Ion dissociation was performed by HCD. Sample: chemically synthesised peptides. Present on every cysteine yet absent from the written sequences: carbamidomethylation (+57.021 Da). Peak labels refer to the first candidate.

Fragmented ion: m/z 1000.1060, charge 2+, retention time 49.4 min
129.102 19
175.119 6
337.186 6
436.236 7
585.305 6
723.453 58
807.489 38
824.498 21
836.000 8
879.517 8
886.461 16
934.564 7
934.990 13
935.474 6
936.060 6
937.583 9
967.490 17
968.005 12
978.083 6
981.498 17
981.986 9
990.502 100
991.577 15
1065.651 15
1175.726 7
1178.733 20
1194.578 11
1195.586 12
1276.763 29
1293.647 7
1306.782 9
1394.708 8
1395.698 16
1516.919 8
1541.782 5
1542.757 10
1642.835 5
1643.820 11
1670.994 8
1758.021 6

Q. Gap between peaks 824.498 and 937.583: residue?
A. The observed gap, 113.085, agrees with the residue mass of leucine or isoleucine (L/I), 113.084.

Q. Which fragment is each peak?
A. y1 at 175.119, y6 at 723.453, y7 at 824.498, y8 at 937.583, y10 at 1178.733, y11 at 1306.782, y13 at 1516.919, y14²⁺ at 807.489, y15 at 1670.994, y15²⁺ at 836.000, y16 at 1758.021, y16²⁺ at 879.517, y17²⁺ at 936.060, b9 at 934.564, b12 at 1276.763

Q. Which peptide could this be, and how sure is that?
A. KLSGPPLQLQLTPPLQLR (99%)

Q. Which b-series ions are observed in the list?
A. b9 and b12.